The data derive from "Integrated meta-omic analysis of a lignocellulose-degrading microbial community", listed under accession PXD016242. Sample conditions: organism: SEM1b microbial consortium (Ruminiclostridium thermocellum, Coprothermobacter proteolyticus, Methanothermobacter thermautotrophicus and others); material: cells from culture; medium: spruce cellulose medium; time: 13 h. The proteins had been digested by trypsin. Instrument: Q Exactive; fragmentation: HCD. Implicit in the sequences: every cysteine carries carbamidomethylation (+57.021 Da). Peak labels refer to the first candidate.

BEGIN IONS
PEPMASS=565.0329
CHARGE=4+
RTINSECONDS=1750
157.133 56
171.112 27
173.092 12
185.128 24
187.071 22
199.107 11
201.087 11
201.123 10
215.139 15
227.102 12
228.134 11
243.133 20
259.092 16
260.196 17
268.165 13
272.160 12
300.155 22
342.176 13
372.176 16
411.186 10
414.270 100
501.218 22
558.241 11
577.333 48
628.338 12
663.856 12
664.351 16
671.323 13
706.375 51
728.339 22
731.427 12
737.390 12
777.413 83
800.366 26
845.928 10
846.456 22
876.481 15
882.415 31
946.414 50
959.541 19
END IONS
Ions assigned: 260.20 y2 +LK, 628.34 y10++, 663.86 y11++ +A, 737.39 y12++ +F, 228.13 b3 +AGV, 342.18 b4 +N
ID: AGVNPETDFATW[Trp->Kynurenin]DKFKDALK
P(correct): 0.35
Next best: another sequence or form - 0.65